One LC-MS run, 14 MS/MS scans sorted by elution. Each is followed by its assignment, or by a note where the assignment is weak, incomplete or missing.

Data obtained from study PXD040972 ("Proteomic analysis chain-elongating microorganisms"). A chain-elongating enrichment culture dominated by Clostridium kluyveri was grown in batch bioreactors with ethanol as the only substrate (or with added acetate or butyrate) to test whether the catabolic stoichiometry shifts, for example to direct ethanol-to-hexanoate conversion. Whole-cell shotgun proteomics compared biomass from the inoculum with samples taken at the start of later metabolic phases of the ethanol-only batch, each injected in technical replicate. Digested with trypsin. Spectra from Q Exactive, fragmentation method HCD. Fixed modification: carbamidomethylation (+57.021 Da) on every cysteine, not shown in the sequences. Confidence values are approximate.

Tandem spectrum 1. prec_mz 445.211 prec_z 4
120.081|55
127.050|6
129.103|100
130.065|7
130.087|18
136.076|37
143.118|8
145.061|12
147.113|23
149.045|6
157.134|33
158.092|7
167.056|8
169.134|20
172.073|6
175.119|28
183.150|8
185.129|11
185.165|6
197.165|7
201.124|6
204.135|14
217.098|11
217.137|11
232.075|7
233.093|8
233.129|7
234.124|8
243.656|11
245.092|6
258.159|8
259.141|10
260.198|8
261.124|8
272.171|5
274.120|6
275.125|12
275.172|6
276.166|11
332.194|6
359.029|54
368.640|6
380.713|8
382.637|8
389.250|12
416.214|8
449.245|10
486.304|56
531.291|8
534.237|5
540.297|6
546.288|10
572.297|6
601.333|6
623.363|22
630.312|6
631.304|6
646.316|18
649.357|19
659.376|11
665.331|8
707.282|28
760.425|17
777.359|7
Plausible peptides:
1. SGN(+0.98)FNNM(+15.99)VHHHPITR | 30%
2. SGNFN(+0.98)NM(+15.99)VHHHPITR | 30%
3. SGNFNN(+0.98)M(+15.99)VHHHPITR | 25%
Neutral mass: 1776.815 Da
Fragment assignments, assuming the first: 120.081 [imm F]; 127.050 [b2-H2O]; 145.061 [b2]; 158.092 [y1-NH3]; 175.119 [y1]; 243.656 [y4²⁺]; 258.159 [y2-H2O]; 259.141 [y2-NH3]; 276.166 [y2]; 380.713 [y6²⁺]; 389.250 [y3]; 449.245 [y7²⁺]; 486.304 [y4]; 540.297 [y9-CH4SO²⁺]; 572.297 [y9²⁺]; 623.363 [y5]; 760.425 [y6]

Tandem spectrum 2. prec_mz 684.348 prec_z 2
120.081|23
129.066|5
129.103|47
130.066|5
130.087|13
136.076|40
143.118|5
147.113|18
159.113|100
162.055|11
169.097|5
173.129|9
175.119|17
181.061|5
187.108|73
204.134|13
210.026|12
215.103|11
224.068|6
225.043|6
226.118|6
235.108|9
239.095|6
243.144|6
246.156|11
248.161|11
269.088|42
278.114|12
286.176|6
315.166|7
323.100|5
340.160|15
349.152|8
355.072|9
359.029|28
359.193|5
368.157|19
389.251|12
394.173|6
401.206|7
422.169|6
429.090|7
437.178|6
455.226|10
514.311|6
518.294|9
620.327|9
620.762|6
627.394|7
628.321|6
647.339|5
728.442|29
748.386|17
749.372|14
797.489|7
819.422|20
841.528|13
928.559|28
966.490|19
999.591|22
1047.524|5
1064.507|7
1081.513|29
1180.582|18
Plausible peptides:
1. SVVDFATEENKK with an M+1 precursor | 99%
Neutral mass: 1366.681 Da (M+1 peak)
Fragment assignments: 120.081 [imm F]; 129.103 [y1-H2O]; 130.087 [y1-NH3]; 147.113 [y1]; 159.113 [a2]; 169.097 [b2-H2O]; 187.108 [b2]; 286.176 [b3]; 389.251 [y3]; 401.206 [b4]; 518.294 [y4]; 647.339 [y5]; 748.386 [y6]; 819.422 [y7]; 966.490 [y8]; 1081.513 [y9]; 1180.582 [y10]

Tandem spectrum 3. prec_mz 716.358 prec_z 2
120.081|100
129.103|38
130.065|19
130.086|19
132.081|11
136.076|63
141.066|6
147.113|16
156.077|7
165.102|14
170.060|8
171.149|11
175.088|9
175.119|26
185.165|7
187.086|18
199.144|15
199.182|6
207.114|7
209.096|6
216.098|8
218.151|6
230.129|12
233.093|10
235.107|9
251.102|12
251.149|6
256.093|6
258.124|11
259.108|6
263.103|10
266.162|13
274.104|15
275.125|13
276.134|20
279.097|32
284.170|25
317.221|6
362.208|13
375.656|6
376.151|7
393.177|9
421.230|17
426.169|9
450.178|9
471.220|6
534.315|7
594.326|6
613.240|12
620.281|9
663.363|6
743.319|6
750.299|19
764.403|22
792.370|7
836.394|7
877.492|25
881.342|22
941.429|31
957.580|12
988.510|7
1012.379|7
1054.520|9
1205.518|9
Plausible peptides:
1. YDFQITEIHHK with an M+1 precursor | 99%
Neutral mass: 1430.701 Da (M+1 peak)
Fragment assignments: 120.081 [imm F]; 129.103 [y1-H2O]; 130.086 [y1-NH3]; 136.076 [imm Y]; 147.113 [y1]; 251.102 [a2]; 266.162 [y2-H2O]; 279.097 [b2]; 284.170 [y2]; 421.230 [y3]; 426.169 [b3]; 534.315 [y4]; 663.363 [y5]; 764.403 [y6]; 877.492 [y7]; 988.510 [y8-NH3]

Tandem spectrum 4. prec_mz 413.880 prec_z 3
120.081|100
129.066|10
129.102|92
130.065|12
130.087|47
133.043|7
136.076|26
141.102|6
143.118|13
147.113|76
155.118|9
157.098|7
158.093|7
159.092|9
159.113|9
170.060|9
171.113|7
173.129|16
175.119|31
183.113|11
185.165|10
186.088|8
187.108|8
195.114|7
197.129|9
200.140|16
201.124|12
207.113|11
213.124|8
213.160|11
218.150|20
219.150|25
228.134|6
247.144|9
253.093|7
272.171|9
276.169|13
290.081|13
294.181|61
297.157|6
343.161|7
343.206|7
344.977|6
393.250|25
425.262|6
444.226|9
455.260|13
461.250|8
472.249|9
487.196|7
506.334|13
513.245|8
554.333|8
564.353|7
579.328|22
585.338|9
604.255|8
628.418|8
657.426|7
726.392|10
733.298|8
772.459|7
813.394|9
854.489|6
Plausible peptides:
1. KWECELVFK with an M+1 precursor | 99%
Neutral mass: 1238.618 Da (M+1 peak)
Fragment assignments: 120.081 [imm F]; 129.102 [y1-H2O]; 130.087 [y1-NH3]; 133.043 [imm C(cam)]; 147.113 [y1]; 158.093 [b2²⁺]; 159.092 [imm W]; 197.129 [y3²⁺]; 276.169 [y2-H2O]; 294.181 [y2]; 393.250 [y3]; 444.226 [b3]; 506.334 [y4]; 604.255 [b4]; 733.298 [b5]

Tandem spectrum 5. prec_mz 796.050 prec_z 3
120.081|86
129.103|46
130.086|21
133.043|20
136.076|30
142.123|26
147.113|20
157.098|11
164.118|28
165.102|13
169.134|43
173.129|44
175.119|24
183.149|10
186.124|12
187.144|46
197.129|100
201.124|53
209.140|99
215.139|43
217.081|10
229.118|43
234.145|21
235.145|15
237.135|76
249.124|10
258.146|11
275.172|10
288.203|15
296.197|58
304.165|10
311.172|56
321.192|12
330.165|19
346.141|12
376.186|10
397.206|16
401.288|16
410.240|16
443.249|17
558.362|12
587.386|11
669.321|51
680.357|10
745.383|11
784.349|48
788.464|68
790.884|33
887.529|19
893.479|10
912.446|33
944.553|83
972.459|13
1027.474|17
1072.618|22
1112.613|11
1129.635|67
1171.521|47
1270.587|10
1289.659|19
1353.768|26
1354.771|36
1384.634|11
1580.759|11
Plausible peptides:
1. ITVEFSEPVNVGSNEN(+0.98)GSGAYSK | 80%
2. ITVEFSEPVNVGSNENGSGAYSK with an M+1 precursor | 5%
Neutral mass: 2385.128 Da
Fragment assignments, assuming the first: 120.081 [imm F]; 129.103 [y1-H2O]; 130.086 [y1-NH3]; 136.076 [imm Y]; 147.113 [y1]; 187.144 [a2]; 197.129 [b2-H2O]; 215.139 [b2]; 234.145 [y2]; 296.197 [b3-H2O]; 311.172 [internal PVN]; 330.165 [internal TVE]; 376.186 [internal VEF]; 397.206 [y3]; 410.240 [internal PVNV]; 443.249 [b4]; 669.321 [y7]; 784.349 [y8]

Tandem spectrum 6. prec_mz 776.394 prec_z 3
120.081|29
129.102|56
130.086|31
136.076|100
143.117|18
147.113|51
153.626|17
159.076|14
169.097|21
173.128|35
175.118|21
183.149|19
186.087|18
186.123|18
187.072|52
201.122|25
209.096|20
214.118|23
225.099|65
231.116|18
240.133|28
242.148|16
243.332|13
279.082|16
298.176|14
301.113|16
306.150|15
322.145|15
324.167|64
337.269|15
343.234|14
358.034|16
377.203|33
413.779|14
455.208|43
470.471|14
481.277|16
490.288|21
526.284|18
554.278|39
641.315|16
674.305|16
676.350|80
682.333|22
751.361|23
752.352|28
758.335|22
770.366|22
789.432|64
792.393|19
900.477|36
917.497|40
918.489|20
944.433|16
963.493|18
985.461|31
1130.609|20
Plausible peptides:
1. SHVMVQSVQGENIQLGELTEK with an M+1 precursor | 90%
2. SHVMVQSVQGEN(+0.98)IQLGELTEK | 5%
Neutral mass: 2326.160 Da (M+1 peak)
Fragment assignments, assuming the first: 129.102 [y1-H2O]; 130.086 [y1-NH3]; 147.113 [y1]; 159.076 [internal GE-CO]; 186.087 [internal QG]; 187.072 [internal GE]; 225.099 [b2]; 231.116 [internal VM]; 301.113 [internal GEN]; 324.167 [b3]; 377.203 [y3]; 455.208 [b4]; 490.288 [y4]; 526.284 [a5]; 554.278 [b5]; 676.350 [y6]; 682.333 [b6]; 751.361 [b7-H2O]; 789.432 [y7]; 900.477 [y8-NH3]; 917.497 [y8]

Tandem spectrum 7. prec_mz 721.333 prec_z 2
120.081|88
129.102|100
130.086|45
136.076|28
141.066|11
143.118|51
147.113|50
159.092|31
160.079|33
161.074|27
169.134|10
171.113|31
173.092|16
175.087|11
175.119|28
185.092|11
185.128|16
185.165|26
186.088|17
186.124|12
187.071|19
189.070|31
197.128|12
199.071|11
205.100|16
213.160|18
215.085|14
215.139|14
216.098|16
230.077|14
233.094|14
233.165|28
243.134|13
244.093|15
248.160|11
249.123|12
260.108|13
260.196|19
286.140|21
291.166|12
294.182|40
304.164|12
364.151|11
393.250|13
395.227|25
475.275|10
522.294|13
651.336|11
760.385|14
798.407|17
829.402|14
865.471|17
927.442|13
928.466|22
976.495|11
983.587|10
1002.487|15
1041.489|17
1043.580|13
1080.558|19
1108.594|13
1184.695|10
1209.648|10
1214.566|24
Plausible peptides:
1. VAN(+0.98)DNEFEEVFK | 60%
2. VANDNEFEEVFK with an M+1 precursor | 30%
Neutral mass: 1440.651 Da
Fragment assignments, assuming the first: 120.081 [imm F]; 129.102 [y1-H2O]; 130.086 [y1-NH3]; 143.118 [a2]; 147.113 [y1]; 171.113 [b2]; 286.140 [b3]; 294.182 [y2]; 393.250 [y3]; 522.294 [y4]; 651.336 [y5]; 798.407 [y6]; 927.442 [y7]; 1041.489 [y8]

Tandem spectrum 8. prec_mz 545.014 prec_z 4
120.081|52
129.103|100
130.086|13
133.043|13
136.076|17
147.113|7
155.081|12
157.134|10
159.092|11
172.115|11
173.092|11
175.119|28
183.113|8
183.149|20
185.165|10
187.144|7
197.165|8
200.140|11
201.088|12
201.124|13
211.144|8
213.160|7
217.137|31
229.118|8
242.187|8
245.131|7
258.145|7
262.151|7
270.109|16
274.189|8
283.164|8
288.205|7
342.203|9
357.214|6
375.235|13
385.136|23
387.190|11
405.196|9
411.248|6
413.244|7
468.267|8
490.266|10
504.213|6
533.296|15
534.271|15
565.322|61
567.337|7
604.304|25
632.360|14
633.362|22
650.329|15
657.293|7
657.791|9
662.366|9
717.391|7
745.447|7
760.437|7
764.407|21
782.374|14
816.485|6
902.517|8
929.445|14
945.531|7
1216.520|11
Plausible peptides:
1. KYDLLMVPGDDFGCPGHVR with an M+1 precursor | 99%
Neutral mass: 2176.027 Da (M+1 peak)
Fragment assignments: 120.081 [imm F]; 133.043 [imm C(cam)]; 136.076 [imm Y]; 175.119 [y1]; 270.109 [internal PGD]; 274.189 [y2]; 283.164 [y5²⁺]; 342.203 [internal DLL]; 385.136 [internal PGDD]; 411.248 [y3]; 468.267 [y4]; 565.322 [y5]; 633.362 [b5]; 657.293 [y12²⁺]; 657.791 [y12²⁺ isotope]; 764.407 [b6]; 782.374 [y7]; 929.445 [y8]; 1216.520 [y11]

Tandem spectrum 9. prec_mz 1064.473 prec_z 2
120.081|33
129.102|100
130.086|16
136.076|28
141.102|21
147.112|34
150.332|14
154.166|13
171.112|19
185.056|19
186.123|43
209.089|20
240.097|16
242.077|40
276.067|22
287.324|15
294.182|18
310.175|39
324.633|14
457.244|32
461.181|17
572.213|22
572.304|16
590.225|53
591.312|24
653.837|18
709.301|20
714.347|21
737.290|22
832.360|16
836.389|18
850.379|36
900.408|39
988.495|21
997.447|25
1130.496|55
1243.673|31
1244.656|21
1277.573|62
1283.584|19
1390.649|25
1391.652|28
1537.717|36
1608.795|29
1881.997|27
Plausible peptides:
1. DCGKEFIFTEGEQEFYK with an M+1 precursor | 99%
Neutral mass: 2126.931 Da (M+1 peak)
Fragment assignments: 120.081 [imm F]; 129.102 [y1-H2O]; 130.086 [y1-NH3]; 136.076 [imm Y]; 147.112 [y1]; 186.123 [internal GK]; 276.067 [b2]; 310.175 [y2]; 457.244 [y3]; 461.181 [b4]; 572.213 [b5-H2O]; 590.225 [b5]; 709.301 [a6]; 714.347 [y5]; 737.290 [b6]; 832.360 [b7-H2O]; 850.379 [b7]; 900.408 [y7]; 997.447 [b8]; 1130.496 [y9]; 1277.573 [y10]; 1390.649 [y11]; 1391.652 [y11 isotope]; 1537.717 [y12]

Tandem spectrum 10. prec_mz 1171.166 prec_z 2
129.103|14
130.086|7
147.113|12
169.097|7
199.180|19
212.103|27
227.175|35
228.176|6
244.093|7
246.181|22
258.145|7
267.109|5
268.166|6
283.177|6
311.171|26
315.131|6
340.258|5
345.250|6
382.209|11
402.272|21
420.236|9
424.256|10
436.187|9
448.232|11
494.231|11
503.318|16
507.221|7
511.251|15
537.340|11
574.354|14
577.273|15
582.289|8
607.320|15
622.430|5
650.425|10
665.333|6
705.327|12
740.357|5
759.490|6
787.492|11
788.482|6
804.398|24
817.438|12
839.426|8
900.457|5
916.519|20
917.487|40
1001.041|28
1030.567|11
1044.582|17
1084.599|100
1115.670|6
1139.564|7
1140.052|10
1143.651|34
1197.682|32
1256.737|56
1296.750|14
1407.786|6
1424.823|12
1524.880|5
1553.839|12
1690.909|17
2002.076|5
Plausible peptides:
1. LLLPNVHEQVIPAVNEATGVVK with an M+1 precursor | 99%
Neutral mass: 2340.317 Da (M+1 peak)
Fragment assignments: 129.103 [y1-H2O]; 130.086 [y1-NH3]; 147.113 [y1]; 169.097 [internal PA]; 199.180 [a2]; 212.103 [internal PN]; 227.175 [b2]; 244.093 [internal NE]; 246.181 [y2]; 258.145 [internal TGV]; 267.109 [internal HE]; 268.166 [internal PAV]; 311.171 [internal PNV]; 315.131 [internal NEA]; 340.258 [b3]; 345.250 [y3]; 382.209 [internal PAVN]; 402.272 [y4]; 424.256 [internal LPNV]; 448.232 [internal PNVH]; 503.318 [y5]; 511.251 [internal PAVNE]; 574.354 [y6]; 577.273 [internal PNVHE]; 582.289 [internal PAVNEA]; 622.430 [a6]; 650.425 [b6]; 705.327 [internal PNVHEQ]; 817.438 [y8]; 916.519 [b8]; 1001.041 [y19²⁺]; 1044.582 [b9]; 1084.599 [y11]; 1143.651 [b10]; 1197.682 [y12]; 1256.737 [b11]; 1296.750 [y13]; 1407.786 [b13-NH3]; 1424.823 [b13]; 1553.839 [y15]; 1690.909 [y16]

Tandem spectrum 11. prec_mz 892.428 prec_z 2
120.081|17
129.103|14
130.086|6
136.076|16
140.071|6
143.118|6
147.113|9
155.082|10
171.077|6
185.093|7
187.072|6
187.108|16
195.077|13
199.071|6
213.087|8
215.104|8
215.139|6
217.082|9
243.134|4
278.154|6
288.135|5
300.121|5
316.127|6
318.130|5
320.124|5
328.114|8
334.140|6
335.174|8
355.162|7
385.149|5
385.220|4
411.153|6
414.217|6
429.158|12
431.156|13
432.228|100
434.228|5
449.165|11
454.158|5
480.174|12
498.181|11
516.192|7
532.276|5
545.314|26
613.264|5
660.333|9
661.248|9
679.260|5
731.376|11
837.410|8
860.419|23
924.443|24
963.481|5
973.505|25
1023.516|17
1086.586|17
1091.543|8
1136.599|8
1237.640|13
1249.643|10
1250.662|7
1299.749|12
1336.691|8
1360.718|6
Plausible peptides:
1. ETDTSYLIEADLPGMK with an M+1 precursor | 99%
Neutral mass: 1782.841 Da (M+1 peak)
Fragment assignments: 129.103 [y1-H2O]; 130.086 [y1-NH3]; 136.076 [imm Y]; 147.113 [y1]; 155.082 [internal PG]; 187.072 [internal AD]; 199.071 [internal TD-H2O]; 213.087 [b2-H2O]; 215.139 [internal IE-CO]; 217.082 [internal TD]; 243.134 [internal IE]; 278.154 [y2]; 318.130 [a3]; 328.114 [b3-H2O]; 335.174 [y3]; 414.217 [y4-H2O]; 429.158 [b4-H2O]; 432.228 [y4]; 516.192 [b5-H2O]; 545.314 [y5]; 660.333 [y6]; 679.260 [b6-H2O]; 731.376 [y7]; 860.419 [y8]; 973.505 [y9]; 1086.586 [y10]; 1249.643 [y11]; 1336.691 [y12]

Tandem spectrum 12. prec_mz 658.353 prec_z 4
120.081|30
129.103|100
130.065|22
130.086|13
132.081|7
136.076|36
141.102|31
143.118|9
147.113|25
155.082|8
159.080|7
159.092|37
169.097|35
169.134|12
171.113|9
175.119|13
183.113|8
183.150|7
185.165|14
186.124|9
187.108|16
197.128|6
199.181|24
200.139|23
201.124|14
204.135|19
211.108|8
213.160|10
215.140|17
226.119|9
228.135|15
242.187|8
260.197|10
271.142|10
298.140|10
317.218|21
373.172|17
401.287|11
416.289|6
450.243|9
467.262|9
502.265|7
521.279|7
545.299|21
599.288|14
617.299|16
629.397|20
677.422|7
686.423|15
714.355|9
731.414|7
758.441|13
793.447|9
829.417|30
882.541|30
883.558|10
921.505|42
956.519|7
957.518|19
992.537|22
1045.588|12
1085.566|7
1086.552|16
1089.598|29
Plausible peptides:
1. KLMEDPWNNVDIKYPVGNVVLGK with an M+2 precursor | 95%
Neutral mass: 2629.383 Da (M+2 peak)
Fragment assignments: 129.103 [y1-H2O]; 130.086 [y1-NH3]; 136.076 [imm Y]; 147.113 [y1]; 159.092 [imm W]; 186.124 [y2-H2O]; 187.108 [y2-NH3]; 204.135 [y2]; 242.187 [b2]; 271.142 [internal VGN]; 317.218 [y3]; 416.289 [y4]; 467.262 [internal PVGNV]; 502.265 [b4]; 599.288 [b5-H2O]; 617.299 [b5]; 629.397 [y6]; 686.423 [y7]; 714.355 [b6]; 882.541 [y9]; 1045.588 [y10]

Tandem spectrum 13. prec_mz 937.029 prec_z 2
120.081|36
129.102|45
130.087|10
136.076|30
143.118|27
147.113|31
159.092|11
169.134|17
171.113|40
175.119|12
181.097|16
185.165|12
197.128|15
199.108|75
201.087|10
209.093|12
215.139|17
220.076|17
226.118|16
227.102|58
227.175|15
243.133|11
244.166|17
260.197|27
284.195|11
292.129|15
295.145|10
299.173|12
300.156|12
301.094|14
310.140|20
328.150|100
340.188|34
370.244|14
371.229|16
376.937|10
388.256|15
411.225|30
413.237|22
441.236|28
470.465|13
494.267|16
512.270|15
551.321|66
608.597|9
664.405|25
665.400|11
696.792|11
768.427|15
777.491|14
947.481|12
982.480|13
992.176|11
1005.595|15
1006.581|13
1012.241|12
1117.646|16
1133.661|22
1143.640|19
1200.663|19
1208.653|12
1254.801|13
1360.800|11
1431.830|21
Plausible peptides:
1. TPEIANLQDLLIYQLK with an M+1 precursor | 99%
Neutral mass: 1872.043 Da (M+1 peak)
Fragment assignments: 129.102 [y1-H2O]; 130.087 [y1-NH3]; 136.076 [imm Y]; 147.113 [y1]; 171.113 [a2]; 181.097 [b2-H2O]; 199.108 [b2]; 209.093 [internal PE-H2O]; 215.139 [internal EI-CO]; 227.102 [internal PE]; 227.175 [internal LL]; 243.133 [internal EI]; 260.197 [y2]; 292.129 [internal YQ]; 299.173 [internal IAN]; 300.156 [a3]; 310.140 [b3-H2O]; 328.150 [b3]; 340.188 [internal PEI]; 370.244 [y3-H2O]; 371.229 [y3-NH3]; 388.256 [y3]; 411.225 [internal PEIA]; 413.237 [a4]; 441.236 [b4]; 494.267 [b5-H2O]; 512.270 [b5]; 551.321 [y4]; 664.405 [y5]; 777.491 [y6]; 982.480 [b9]; 1005.595 [y8]; 1133.661 [y9]; 1208.653 [b11]; 1360.800 [y11]; 1431.830 [y12]

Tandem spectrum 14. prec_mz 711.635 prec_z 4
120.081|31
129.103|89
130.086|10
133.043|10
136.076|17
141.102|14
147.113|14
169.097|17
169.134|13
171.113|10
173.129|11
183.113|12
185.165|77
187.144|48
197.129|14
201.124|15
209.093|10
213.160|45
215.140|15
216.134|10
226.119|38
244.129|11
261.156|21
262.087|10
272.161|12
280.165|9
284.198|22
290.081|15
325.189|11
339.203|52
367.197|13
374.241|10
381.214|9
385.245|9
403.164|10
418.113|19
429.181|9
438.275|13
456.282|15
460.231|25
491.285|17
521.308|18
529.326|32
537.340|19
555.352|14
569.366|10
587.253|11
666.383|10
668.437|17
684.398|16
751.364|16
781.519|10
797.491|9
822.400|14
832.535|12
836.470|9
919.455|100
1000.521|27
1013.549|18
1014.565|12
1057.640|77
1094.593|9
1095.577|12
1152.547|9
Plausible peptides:
1. VPTVTVSITDLVCELSKPATVEEINK with an M+1 precursor | 90%
Neutral mass: 2842.511 Da (M+1 peak)
Fragment assignments: 129.103 [y1-H2O]; 130.086 [y1-NH3]; 133.043 [imm C(cam)]; 147.113 [y1]; 169.134 [a2]; 197.129 [b2]; 244.129 [y2-NH3]; 261.156 [y2]; 280.165 [b3-H2O]; 374.241 [y3]; 666.383 [b7-H2O]; 684.398 [b7]; 797.491 [b8]; 1000.521 [y9]; 1013.549 [b10]